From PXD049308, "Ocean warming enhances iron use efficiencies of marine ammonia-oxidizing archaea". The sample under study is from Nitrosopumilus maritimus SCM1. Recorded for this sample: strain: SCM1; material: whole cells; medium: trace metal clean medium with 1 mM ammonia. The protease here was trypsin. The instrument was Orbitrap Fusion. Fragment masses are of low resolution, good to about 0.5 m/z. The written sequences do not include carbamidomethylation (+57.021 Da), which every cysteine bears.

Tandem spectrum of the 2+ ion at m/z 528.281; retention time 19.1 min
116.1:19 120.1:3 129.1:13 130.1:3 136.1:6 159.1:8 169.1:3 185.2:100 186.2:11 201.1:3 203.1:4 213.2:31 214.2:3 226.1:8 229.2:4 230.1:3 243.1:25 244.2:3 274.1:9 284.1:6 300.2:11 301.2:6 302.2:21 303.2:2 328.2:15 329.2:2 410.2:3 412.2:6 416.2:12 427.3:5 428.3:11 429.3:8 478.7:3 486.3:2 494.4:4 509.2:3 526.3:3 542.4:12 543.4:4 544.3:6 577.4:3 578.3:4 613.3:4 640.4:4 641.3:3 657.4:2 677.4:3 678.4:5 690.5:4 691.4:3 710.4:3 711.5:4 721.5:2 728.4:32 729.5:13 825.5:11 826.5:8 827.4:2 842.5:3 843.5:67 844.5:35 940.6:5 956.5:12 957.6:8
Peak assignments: 116.1: y1; 159.1: imm(W); 185.2: a2; 203.1: y2; 213.2: b2; 300.2: y3 or a3; 328.2: b3; 410.2: y4-H2O; 428.3: y4; 486.3: a4; 542.4: y5; 543.4: y5 13C; 710.4: y6-H2O; 711.5: y6-NH3; 728.4: y6; 729.5: y6 13C; 825.5: y7-H2O; 843.5: y7; 844.5: y7 13C; 940.6: b8; 956.5: y8; 957.6: y8 13C
Call: VLDWNKPSP (prob. 99%)
Modifications: none; Calculated monoisotopic mass: 1054.5447 Da; Precursor neutral mass: 1054.547 Da